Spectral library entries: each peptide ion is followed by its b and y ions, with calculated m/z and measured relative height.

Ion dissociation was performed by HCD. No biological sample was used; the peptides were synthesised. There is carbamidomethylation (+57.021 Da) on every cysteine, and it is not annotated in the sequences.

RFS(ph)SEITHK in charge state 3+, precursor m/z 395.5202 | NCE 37
147.113 100 y1
193.113 40 y3++
249.655 20 y4++
284.172 360 y2
304.177 999 b2
385.219 430 y3
498.303 130 y4
627.346 20 y5

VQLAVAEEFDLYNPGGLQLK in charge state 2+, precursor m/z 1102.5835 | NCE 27
147.113 30 y1
228.134 370 b2
260.197 60 y2
341.218 300 b3
388.255 90 y3
412.255 410 b4
501.340 30 y4
511.324 230 b5
558.361 70 y5
582.361 100 b6
615.382 40 y6
711.404 100 b7
712.435 999 y7
826.478 490 y8
840.446 110 b8
987.515 60 b9
989.541 370 y9
1215.626 80 b11
1217.652 290 y11
1364.721 350 y12
1378.689 40 b12
1492.732 50 b13
1493.763 260 y13
1622.806 280 y14
1693.843 529 y15
1792.912 140 y16
1863.949 100 y17
1977.033 40 y18

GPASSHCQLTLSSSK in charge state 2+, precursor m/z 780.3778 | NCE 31
147.113 340 y1
155.081 370 b2
226.119 370 b3
234.145 430 y2
321.177 609 y3
408.209 999 y4
520.235 270 b10++
521.293 400 y5
537.242 410 b6
580.790 370 y10++
620.293 220 b12++
622.341 420 y6
624.306 380 y11++
667.822 569 y12++
825.331 210 b8
863.483 290 y8
938.415 400 b9
1023.514 669 y9
1039.463 500 b10
1152.547 320 b11
1160.573 599 y10
1247.605 200 y11
1405.674 240 y13

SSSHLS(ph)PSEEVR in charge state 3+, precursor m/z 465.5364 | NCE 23
175.071 310 b2
175.119 190 y1
266.640 50 y4++
274.187 250 y2
358.682 500 y6++
399.162 50 b4
403.230 619 y3
432.168 120 b8++
496.690 40 b9++
512.246 130 b5
532.273 999 y4
567.253 40 y9++
610.769 829 y10++
619.305 430 y5
654.285 450 y11++
679.245 70 b6
716.357 160 y6
996.440 40 y8

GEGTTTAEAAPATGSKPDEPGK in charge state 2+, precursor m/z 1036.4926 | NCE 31
147.113 10 y1
187.071 30 b2
204.134 20 y2
244.093 20 b3
301.187 260 y3
345.140 30 b4
430.230 50 y4
446.188 10 b5
545.257 20 y5
547.236 30 b6
592.301 40 y12++
618.273 20 b7
627.820 10 y13++
642.309 320 y6
747.316 30 b8
763.378 10 y16++
770.404 50 y7
813.902 20 y17++
818.353 40 b9
857.436 30 y8
864.426 20 y18++
889.390 60 b10
914.458 80 y9
943.461 40 y20++
1015.505 80 y10
1086.543 50 y11
1183.595 999 y12
1254.632 320 y13
1325.670 250 y14
1430.676 20 b16
1454.712 170 y15
1525.749 110 y16
1626.797 70 y17
1727.845 20 y18
1771.798 50 b19

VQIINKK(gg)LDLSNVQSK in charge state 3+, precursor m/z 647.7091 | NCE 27
147.113 40 y1
228.134 519 b2
234.145 50 y2
341.218 120 b3
362.203 40 y3
454.302 20 b4
461.272 40 y4
469.793 20 b7++
526.335 10 b8++
575.315 50 y5
583.848 20 b9++
623.344 20 y10++
662.347 150 y6
687.391 80 y11++
744.412 250 y12++
775.431 140 y7
800.954 500 y13++
857.497 999 y14++
890.458 170 y8
1003.542 90 y9
1245.680 30 y10

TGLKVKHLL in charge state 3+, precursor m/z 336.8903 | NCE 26
132.102 160 y1
159.076 80 b2
245.186 140 y2
305.208 10 y5++
369.255 290 y6++
382.245 170 y3
382.742 90 b7++
400.255 10 b4
425.797 230 y7++
439.285 140 b8++
454.308 999 y8++
499.324 30 b5
510.340 130 y4
609.408 250 y5
627.419 30 b6
737.503 160 y6

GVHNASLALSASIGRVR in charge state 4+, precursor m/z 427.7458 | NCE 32
175.119 140 y1
274.187 20 y2
294.156 50 b3
300.701 10 y5++
340.180 10 b7++
344.217 90 y6++
379.735 200 y7++
408.199 40 b4
423.251 999 y8++
479.236 70 b5
479.793 659 y9++
487.310 30 y4
515.312 589 y10++
566.268 170 b6
571.854 90 y11++
679.352 90 b7
687.426 30 y6
750.389 110 b8
758.463 20 y7
845.495 30 y8

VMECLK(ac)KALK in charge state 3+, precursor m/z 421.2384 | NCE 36
147.113 999 y1
231.116 130 b2
260.197 440 y2
315.221 20 y5++
331.234 579 y3
371.763 90 y6++
451.778 430 y7++
459.329 719 y4
516.299 110 y8++
581.820 80 y9++
629.434 819 y5
742.519 609 y6
902.549 549 y7
1031.592 210 y8